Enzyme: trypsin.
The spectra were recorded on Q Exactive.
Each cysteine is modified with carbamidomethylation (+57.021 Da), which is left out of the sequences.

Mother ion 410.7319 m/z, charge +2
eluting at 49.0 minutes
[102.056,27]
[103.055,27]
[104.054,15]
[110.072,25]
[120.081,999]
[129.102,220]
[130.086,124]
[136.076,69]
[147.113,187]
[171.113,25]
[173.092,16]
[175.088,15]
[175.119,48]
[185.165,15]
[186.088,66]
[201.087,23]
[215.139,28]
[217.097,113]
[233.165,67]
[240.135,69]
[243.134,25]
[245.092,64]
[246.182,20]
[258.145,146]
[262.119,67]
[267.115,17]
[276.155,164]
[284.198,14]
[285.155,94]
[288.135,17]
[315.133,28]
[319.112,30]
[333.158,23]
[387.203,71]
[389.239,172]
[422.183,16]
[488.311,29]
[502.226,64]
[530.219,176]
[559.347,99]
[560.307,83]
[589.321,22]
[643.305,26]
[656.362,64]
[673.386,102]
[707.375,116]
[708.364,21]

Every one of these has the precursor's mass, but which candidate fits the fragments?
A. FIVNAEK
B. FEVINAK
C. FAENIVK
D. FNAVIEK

(D)
Count the b and y ions that match: 4 for A, 2 for B, 3 for C and 8 for D.

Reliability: 0.99
Peak identities:
imm E	102.056
imm F	120.081
y1-H2O	129.102
y1-NH3	130.086
y1	147.113
int. AV	171.113
int. NA	186.088
int. IE-CO	215.139
int. IE	243.134
b2-NH3	245.092
y2-H2O	258.145
b2	262.119
y2	276.155
int. AVI	284.198
int. NAV	285.155
b3	333.158
y3	389.239
y4	488.311
y5	559.347
y6-NH3	656.362
y6	673.386